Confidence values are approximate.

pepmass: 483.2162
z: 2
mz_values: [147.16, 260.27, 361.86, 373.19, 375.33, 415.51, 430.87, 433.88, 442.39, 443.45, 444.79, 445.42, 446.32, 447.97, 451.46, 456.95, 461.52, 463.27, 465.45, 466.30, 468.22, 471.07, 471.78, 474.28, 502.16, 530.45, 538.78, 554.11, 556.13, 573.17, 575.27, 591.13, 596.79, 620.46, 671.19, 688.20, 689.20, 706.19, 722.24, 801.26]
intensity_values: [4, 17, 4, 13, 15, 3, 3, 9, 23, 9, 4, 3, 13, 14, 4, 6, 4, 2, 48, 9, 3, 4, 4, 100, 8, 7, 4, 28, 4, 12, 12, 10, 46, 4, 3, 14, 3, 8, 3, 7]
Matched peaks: y1 at 147.16, y2 at 260.27, y3 at 375.33, y4 at 446.32, y5 at 575.27, y6 at 722.24, y6++ at 361.86, b5 at 591.13, b6 at 706.19, b3-H2O at 373.19, b4-H2O at 502.16, b5-H2O at 573.17, b6-H2O at 688.20, b7-H2O at 801.26, precursor-H2O++ at 474.28
Top candidate: ENM(ox)EADIK - almost certain, 99%
PTMs: oxidation on M3 | Elemental formula: C38H64N10O17S | Matched intensity: 49% | Cleavages seen: 6 of 7 | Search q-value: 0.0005 | Stretches of unproven order: E1-N2

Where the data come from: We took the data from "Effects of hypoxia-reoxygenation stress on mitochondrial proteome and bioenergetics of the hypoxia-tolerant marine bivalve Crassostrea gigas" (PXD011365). The sample material stems from Magallana gigas. The sample: material: gill mitochondria; extract: phosphoprotein-enriched mitochondrial proteins. The digesting enzyme was trypsin. MS2 resolution: low (0.5 m/z tolerance).